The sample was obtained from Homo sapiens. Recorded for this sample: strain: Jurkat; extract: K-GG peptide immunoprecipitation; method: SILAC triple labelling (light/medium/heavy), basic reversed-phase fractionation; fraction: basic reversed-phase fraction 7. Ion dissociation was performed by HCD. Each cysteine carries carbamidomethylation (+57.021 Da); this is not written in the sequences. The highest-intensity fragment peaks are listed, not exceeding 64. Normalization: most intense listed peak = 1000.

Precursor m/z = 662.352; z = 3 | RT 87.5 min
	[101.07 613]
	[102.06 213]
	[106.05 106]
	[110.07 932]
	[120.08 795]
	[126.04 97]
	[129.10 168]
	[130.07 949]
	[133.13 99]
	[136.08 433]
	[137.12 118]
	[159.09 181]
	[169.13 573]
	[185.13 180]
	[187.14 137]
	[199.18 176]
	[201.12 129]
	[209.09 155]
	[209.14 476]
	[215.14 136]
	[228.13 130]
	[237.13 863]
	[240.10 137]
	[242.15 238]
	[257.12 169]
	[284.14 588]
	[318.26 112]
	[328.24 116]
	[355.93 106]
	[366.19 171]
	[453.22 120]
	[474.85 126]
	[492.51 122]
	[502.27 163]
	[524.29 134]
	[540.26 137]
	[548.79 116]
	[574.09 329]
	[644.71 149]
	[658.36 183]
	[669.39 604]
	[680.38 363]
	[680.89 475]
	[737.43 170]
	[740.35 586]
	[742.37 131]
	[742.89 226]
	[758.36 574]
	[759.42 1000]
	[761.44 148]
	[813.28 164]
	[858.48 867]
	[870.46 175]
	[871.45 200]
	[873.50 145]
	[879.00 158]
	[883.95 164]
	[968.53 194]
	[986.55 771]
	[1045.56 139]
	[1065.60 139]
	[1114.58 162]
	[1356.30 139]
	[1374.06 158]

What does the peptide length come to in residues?
16 residues.

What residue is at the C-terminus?
The residue is serine (S).

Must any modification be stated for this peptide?
None to report.

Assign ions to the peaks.
| m/z | ion |
|---|---|
| 101.07 | imm. Q |
| 106.05 | y1 |
| 110.07 | imm. H |
| 120.08 | imm. F |
| 159.09 | imm. W |
| 187.14 | internal-TL-CO |
| 201.12 | y2-H2O |
| 209.14 | a2 |
| 215.14 | internal-TL |
| 228.13 | internal-QV |
| 237.13 | b2 |
| 242.15 | internal-LQ |
| 257.12 | internal-QQ |
| 284.14 | internal-PW |
| 366.19 | b3-H2O |
| 453.22 | b4-H2O |
| 502.27 | y4 |
| 548.79 | y9-H2O++ |
| 658.36 | y5 |
| 740.35 | b6-H2O |
| 742.37 | y6-NH3 |
| 758.36 | b6 |
| 759.42 | y6 |
| 858.48 | y7 |
| 871.45 | b7 |
| 883.95 | b14++ |
| 968.53 | y8-H2O |
| 986.55 | y8 |
| 1114.58 | y9 |

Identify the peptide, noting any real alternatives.
HVFSWTLQQVTRPWLS - firm

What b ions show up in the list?
b2, b6, b7 and b14.

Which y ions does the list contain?
y1, y4, y5, y6, y7, y8 and y9.